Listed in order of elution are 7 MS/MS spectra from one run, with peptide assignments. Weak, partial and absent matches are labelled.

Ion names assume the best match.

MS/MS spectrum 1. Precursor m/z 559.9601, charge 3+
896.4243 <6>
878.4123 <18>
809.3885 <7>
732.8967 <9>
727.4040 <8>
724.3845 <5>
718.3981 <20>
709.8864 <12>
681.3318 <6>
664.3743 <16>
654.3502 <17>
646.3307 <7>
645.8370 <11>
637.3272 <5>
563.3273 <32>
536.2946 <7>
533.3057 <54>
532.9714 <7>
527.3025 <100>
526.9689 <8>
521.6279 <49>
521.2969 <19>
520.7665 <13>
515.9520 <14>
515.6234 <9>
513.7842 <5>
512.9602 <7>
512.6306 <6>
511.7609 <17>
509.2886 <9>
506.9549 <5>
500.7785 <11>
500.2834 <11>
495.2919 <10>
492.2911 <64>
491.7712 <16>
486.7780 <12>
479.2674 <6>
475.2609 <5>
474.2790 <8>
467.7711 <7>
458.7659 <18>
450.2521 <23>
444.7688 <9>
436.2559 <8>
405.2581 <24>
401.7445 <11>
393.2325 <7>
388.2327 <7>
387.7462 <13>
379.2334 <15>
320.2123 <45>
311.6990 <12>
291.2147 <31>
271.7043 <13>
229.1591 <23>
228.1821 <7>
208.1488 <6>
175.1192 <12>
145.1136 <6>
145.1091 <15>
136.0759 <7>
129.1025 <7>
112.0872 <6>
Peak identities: 291.2147 [y1 +K[+144.1021]], 405.2581 [y2 +N], 492.2911 [y3 +S], 563.3273 [y4 +A], 664.3743 [y5 +T], 229.1591 [b2²⁺ +[+144.1021]-RR], 388.2327 [y2-NH3], 474.2790 [y3-H2O], 475.2609 [y3-NH3], 320.2123 [b4-H3PO4²⁺], 401.7445 [b5-H3PO4²⁺], 458.7659 [b6-H3PO4²⁺], 509.2886 [b7-H3PO4²⁺], 527.3025 [precursor-H3PO4³⁺], 112.0872 [immonium R-NH3], 136.0759 [immonium Y], 145.1091 [tag ion]
Possible sequences:
1. [+144.1021]-RRLS[+79.9663]YNTASNK[+144.1021], probability 0.99

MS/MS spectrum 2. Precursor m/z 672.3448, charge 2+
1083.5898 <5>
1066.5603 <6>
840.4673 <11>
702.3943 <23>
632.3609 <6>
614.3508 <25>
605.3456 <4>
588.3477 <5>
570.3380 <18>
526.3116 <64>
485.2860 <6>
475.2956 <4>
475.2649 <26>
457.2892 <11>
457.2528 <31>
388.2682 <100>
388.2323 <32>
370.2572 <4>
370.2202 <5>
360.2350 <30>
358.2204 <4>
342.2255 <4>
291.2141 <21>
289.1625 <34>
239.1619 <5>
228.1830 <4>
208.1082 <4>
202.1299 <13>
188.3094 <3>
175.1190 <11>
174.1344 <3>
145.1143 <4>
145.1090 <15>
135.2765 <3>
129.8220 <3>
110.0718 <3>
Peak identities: 291.2141 [y1 +K[+144.1021]], 388.2682 [y2 +P], 202.1299 [b1 +[+144.1021]-G], 289.1625 [b2 +S], 388.2323 [b3 +V], 475.2649 [b4 +S], 588.3477 [b5 +L], 702.3943 [b6 +N], 370.2572 [y2-H2O], 457.2892 [y3-H3PO4], 370.2202 [b3-H2O], 457.2528 [b4-H2O], 570.3380 [b5-H2O], 174.1344 [a1], 360.2350 [a3], 145.1090 [tag ion]
Possible sequences:
1. [+144.1021]-GSVSLNSS[+79.9663]PK[+144.1021], probability 0.80
2. [+144.1021]-GSVSLNS[+79.9663]SPK[+144.1021], probability 0.20

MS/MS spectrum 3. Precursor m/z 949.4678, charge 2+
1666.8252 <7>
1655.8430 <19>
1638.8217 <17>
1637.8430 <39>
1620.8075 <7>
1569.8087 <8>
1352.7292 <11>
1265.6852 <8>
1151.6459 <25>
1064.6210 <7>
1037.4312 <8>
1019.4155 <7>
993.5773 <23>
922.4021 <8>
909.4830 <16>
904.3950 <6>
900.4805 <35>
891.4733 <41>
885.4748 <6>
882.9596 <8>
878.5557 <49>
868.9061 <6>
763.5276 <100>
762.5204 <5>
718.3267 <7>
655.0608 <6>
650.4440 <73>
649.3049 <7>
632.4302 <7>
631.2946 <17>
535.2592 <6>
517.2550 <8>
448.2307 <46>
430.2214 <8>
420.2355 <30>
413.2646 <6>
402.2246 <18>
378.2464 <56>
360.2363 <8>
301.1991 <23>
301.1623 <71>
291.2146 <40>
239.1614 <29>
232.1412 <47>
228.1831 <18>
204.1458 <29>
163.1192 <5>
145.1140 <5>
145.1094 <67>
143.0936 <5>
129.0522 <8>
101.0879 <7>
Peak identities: 291.2146 [y1 +K[+144.1021]], 378.2464 [y2 +S], 650.4440 [y3 +K[+144.1021]], 763.5276 [y4 +I], 878.5557 [y5 +D], 993.5773 [y6 +D], 1064.6210 [y7 +A], 1151.6459 [y8 +S], 1265.6852 [y9 +N], 1352.7292 [y10 +S], 232.1412 [b1 +[+144.1021]-S], 360.2363 [y2-H2O], 632.4302 [y3-H2O], 301.1623 [b2-H3PO4], 448.2307 [b3-H3PO4], 535.2592 [b4-H3PO4], 649.3049 [b5-H3PO4], 922.4021 [b8-H3PO4], 1037.4312 [b9-H3PO4], 204.1458 [a1], 900.4805 [precursor-H3PO4²⁺], 145.1094 [tag ion]
Possible sequences:
1. [+144.1021]-SS[+79.9663]FSNSADDIK[+144.1021]SK[+144.1021], probability 0.90

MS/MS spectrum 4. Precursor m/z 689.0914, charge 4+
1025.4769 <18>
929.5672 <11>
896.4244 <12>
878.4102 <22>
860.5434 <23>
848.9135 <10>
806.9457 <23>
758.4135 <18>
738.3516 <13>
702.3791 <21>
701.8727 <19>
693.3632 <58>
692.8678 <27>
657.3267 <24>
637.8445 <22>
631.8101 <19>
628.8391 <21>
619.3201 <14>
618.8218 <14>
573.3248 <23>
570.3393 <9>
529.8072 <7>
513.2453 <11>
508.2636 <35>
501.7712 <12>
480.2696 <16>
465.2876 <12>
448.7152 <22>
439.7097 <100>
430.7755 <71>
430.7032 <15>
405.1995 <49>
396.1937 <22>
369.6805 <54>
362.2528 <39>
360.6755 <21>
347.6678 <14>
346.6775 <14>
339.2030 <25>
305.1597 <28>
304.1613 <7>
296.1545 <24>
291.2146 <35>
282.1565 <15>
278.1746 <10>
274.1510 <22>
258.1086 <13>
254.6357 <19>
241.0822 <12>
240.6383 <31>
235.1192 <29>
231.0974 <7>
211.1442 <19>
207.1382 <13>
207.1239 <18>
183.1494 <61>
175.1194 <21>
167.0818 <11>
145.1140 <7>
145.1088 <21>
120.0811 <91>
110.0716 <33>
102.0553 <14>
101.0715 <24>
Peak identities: 291.2146 [y1 +K[+144.1021]], 362.2528 [y2 +A], 860.5434 [y5 +PK[+144.1021]E], 430.7755 [y5²⁺], 274.1510 [b1 +[+144.1021]-E], 508.2636 [b3 +PH], 254.6357 [b3²⁺], 305.1597 [b4²⁺ +T], 738.3516 [b5 +E], 369.6805 [b5²⁺], 405.1995 [b6²⁺ +A], 896.4244 [b7 +S], 448.7152 [b7²⁺], 929.5672 [y6-H3PO4], 465.2876 [y6-H3PO4²⁺], 529.8072 [y7-H3PO4²⁺], 573.3248 [y8-H3PO4²⁺], 637.8445 [y9-H3PO4²⁺], 701.8727 [y10-H3PO4²⁺], 758.4135 [y11-H3PO4²⁺], 806.9457 [y12-H3PO4²⁺], 296.1545 [b4-H2O²⁺], 360.6755 [b5-H2O²⁺], 396.1937 [b6-H2O²⁺], 878.4102 [b7-H2O], 439.7097 [b7-H2O²⁺], 1025.4769 [b8-H2O], 513.2453 [b8-H2O²⁺], 480.2696 [a3], 183.1494 [internal PL-CO], 207.1239 [internal PH-CO], 211.1442 [internal PL], 231.0974 [internal TE], 235.1192 [internal PH], 258.1086 [internal QE], 339.2030 [internal PLQ], 570.3393 [internal PK[+144.1021]EA], 101.0715 [immonium Q], 102.0553 [immonium E], 110.0716 [immonium H], 120.0811 [immonium F], 145.1088 [tag ion], 702.3791 [y10-H3PO4²⁺ isotope]
Possible sequences:
1. [+144.1021]-EPHTEASFPLQESES[+79.9663]PK[+144.1021]EAK[+144.1021], probability 0.99

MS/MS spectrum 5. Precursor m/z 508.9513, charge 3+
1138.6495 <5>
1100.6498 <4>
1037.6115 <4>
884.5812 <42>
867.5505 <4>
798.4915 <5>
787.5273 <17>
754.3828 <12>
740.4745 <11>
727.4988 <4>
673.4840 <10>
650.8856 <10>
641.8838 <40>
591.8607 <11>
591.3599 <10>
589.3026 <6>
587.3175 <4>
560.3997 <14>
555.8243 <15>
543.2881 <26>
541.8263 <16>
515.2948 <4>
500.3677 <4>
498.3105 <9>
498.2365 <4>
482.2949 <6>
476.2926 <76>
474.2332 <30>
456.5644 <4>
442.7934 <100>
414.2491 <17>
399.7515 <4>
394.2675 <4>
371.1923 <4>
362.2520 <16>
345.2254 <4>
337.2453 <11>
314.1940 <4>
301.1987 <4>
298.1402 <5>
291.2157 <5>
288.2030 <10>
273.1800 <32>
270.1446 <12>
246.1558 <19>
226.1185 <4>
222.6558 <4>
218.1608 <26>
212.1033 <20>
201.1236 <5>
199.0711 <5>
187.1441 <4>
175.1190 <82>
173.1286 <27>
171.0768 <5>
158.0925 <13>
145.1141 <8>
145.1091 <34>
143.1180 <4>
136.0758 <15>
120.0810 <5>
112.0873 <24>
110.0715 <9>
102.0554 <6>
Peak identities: 175.1190 [y1 +R], 288.2030 [y2 +L], 560.3997 [y3 +K[+144.1021]], 673.4840 [y4 +L], 337.2453 [y4²⁺], 787.5273 [y5 +N], 394.2675 [y5²⁺], 884.5812 [y6 +P], 442.7934 [y6²⁺], 246.1558 [b1 +[+144.1021]-T], 345.2254 [b2 +V], 158.0925 [y1-NH3], 867.5505 [y6-NH3], 498.3105 [y7-H2O²⁺], 541.8263 [y8-H3PO4²⁺], 591.3599 [y9-H3PO4²⁺], 414.2491 [b3-H3PO4], 543.2881 [b4-H3PO4], 754.3828 [b6-H3PO4], 218.1608 [a1], 476.2926 [precursor-H3PO4³⁺], 212.1033 [internal PN], 102.0554 [immonium E], 112.0873 [immonium R-NH3], 145.1091 [tag ion], 591.8607 [y9-H3PO4²⁺ isotope]
Possible sequences:
1. [+144.1021]-TVS[+79.9663]EPNLK[+144.1021]LR, probability 0.99

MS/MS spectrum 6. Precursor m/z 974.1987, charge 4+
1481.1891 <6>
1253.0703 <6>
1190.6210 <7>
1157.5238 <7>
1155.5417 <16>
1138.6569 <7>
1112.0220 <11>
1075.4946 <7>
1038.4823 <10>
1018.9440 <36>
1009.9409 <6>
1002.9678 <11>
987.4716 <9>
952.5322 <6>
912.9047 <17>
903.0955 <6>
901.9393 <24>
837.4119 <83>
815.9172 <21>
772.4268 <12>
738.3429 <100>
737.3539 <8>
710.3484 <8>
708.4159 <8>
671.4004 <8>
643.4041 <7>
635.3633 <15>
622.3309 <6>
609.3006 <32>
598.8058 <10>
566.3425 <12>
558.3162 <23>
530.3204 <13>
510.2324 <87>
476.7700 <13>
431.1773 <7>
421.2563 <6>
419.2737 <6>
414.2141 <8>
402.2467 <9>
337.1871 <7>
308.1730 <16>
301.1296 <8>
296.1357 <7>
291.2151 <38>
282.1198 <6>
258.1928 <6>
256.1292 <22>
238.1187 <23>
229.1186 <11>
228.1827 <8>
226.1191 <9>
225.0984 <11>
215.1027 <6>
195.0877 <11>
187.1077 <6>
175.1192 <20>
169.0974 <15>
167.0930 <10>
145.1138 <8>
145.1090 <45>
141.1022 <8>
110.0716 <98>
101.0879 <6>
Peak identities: 291.2151 [y1 +K[+144.1021]], 419.2737 [y2 +Q], 566.3425 [y3 +F], 308.1730 [b1 +[+144.1021]-Y], 510.2324 [b3 +SD], 609.3006 [b4 +V], 738.3429 [b5 +E], 837.4119 [b6 +V], 402.2467 [y2-NH3], 635.3633 [y4-H3PO4], 772.4268 [y5-H3PO4], 1138.6569 [y8-H3PO4], 815.9172 [y13-H3PO4²⁺], 901.9393 [y15-H3PO4²⁺], 1002.9678 [y17-H3PO4²⁺], 1038.4823 [y18-H3PO4²⁺], 1112.0220 [y19-H3PO4²⁺], 1155.5417 [y20-H3PO4²⁺], 710.3484 [a5], 141.1022 [internal PA-CO], 167.0930 [internal GH-CO], 169.0974 [internal PA], 187.1077 [internal SV], 195.0877 [internal GH], 215.1027 [internal DV], 225.0984 [internal HS], 229.1186 [internal VE], 238.1187 [internal PAS-H2O], 256.1292 [internal PAS], 282.1198 [internal GHS], 296.1357 [internal TGH], 431.1773 [internal SDVE], 110.0716 [immonium H], 145.1090 [tag ion]
Possible sequences:
1. [+144.1021]-YSDVEVPASVTGHSFASDGDSGTC[+57.0215]SPLRHS[+79.9663]FQK[+144.1021], probability 0.95

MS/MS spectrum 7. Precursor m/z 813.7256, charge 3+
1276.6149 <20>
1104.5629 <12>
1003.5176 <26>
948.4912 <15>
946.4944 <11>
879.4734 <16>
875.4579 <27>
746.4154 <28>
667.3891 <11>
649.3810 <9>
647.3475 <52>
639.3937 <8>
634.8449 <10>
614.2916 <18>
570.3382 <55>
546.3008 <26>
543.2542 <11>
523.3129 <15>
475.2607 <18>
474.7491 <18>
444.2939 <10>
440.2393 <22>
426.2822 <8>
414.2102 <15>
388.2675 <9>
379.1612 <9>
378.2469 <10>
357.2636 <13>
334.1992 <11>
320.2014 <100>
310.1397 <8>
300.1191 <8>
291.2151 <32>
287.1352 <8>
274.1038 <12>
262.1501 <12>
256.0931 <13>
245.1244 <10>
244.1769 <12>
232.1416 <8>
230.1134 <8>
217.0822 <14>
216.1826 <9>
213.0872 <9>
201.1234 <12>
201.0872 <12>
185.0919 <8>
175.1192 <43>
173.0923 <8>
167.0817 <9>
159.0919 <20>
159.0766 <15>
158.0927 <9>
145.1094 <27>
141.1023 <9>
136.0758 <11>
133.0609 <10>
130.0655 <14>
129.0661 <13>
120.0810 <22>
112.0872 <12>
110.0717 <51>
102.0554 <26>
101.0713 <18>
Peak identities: 175.1192 [y1 +R], 262.1501 [y2 +S], 475.2607 [y4 +NV], 546.3008 [y5 +A], 647.3475 [y6 +T], 746.4154 [y7 +V], 875.4579 [y8 +E], 946.4944 [y9 +A], 1003.5176 [y10 +G], 1104.5629 [y11 +T], 1276.6149 [y13 +GD], 244.1769 [b1 +[+144.1021]-V], 357.2636 [b2 +I], 444.2939 [b3 +S], 158.0927 [y1-NH3], 245.1244 [y2-NH3], 426.2822 [b3-H2O], 570.3382 [b5-H3PO4], 667.3891 [b6-H3PO4], 879.4734 [b8-H3PO4], 216.1826 [a1], 230.1134 [internal TGA], 256.0931 [internal GDT-H2O], 274.1038 [internal GDT], 287.1352 [internal TAN], 300.1191 [internal PDS], 310.1397 [internal PPD], 102.0554 [immonium E], 112.0872 [immonium R-NH3], 145.1094 [tag ion]
Possible sequences:
1. [+144.1021]-VISGS[+79.9663]PPDSVGDTGAEVTANVSR, probability 0.98

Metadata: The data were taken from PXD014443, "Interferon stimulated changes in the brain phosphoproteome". The specimen is from Mus musculus. Conditions of this sample: material: primary astrocytes; extract: singly phosphorylated peptides; fraction: 2. The protease here was trypsin. Spectra from Q Exactive.